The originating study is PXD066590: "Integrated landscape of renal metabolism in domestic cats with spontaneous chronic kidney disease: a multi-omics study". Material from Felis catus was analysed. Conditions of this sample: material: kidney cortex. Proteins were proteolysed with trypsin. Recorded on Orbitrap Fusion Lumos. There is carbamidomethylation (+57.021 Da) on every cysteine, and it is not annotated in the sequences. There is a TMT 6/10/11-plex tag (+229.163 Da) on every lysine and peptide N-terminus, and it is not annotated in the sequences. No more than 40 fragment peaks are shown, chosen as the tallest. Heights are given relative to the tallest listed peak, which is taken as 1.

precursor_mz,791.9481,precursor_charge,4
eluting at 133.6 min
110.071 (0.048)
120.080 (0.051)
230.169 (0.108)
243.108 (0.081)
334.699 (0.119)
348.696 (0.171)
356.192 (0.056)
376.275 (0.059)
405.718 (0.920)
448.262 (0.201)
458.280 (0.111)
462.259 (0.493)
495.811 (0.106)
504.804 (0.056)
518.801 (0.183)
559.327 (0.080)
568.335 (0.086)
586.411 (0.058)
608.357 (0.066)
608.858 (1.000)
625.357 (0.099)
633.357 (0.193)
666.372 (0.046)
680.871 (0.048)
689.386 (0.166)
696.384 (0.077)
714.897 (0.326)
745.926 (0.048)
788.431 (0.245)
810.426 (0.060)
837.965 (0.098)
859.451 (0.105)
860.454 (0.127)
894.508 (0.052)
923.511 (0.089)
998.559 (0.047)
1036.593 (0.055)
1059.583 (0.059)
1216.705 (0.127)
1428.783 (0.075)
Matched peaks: 110.071 = immonium H | 120.080 = immonium F | 230.169 = tag ion | 243.108 = int. NQ | 348.696 = b4++ | 356.192 = int. NQL | 376.275 = y1 | 405.718 = b5++ | 458.280 = b2 | 462.259 = b6++ | 495.811 = y4++ | 518.801 = b7++ | 559.327 = b3 | 568.335 = b8++ | 608.858 = y6++ | 625.357 = b9++ | 633.357 = y3 | 666.372 = y7++ | 680.871 = b10-NH3++ | 689.386 = b10++ | 696.384 = b4 | 714.897 = y8++ | 745.926 = b11++ | 788.431 = y9++ | 810.426 = b5 | 837.965 = y10++ | 894.508 = y11++ | 923.511 = b6 | 1036.593 = b7 | 1216.705 = y6 | 1428.783 = y8
Assignment: IDTHNIIVNQLVFPDPEKPCK 99%
Molecular formula: C135[13C]12H237N32[15N]3O39S
Theoretical neutral mass: 3163.7672 Da
Bond coverage: 17 of 20
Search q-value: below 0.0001
Order not fixed by the main ion series: I1-D2, P16-E17, P19-C20